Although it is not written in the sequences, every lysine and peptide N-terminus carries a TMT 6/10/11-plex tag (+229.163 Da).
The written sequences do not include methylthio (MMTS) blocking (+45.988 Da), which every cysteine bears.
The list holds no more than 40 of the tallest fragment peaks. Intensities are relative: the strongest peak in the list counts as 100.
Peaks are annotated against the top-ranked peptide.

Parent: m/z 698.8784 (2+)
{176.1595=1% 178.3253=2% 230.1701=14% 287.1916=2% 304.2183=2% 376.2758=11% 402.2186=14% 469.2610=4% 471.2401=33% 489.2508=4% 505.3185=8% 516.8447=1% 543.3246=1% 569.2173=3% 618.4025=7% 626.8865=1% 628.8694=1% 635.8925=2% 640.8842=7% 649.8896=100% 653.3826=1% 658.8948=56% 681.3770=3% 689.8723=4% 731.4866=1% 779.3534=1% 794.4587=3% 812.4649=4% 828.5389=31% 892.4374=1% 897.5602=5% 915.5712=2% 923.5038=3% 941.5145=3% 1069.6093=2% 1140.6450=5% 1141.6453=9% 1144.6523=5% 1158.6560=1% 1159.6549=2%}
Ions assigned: y1 376.2758, y2 505.3185, y3 618.4025, y4 731.4866, y5 828.5389, b1 287.1916, b2 402.2186, b3 569.2173, b5 779.3534, b6 892.4374, y6-98 897.5602, b3-98 471.2401, b5-98 681.3770, b6-98 794.4587, b7-98 923.5038, precursor-98^2+ 649.8896, precursor-18^2+ 689.8723, cleaved tag 230.1701
Plausible peptides:
1. GDS(+79.97)PIIEK, 0.99
PTMs: phosphorylation on S3
Precursor mass error: +0.4 ppm
Backbone bonds with an ion: 7 of 7
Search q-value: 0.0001
Protein match: PHD finger protein 11 (Phf11, A6H5X4)
Residues: 15-22
Neutral mass: 1395.742 Da

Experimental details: Material from Mus musculus was analysed. Experimental condition: strain: C57BL/6J; material: quadriceps muscle; extract: TiO2 phosphopeptide enrichment (acetyl-lysine flow-through); sex: male; mixed groups: young, aged, aged + Corylin, pooled reference. The proteins were cleaved with trypsin. Spectra were acquired on Orbitrap Fusion Lumos.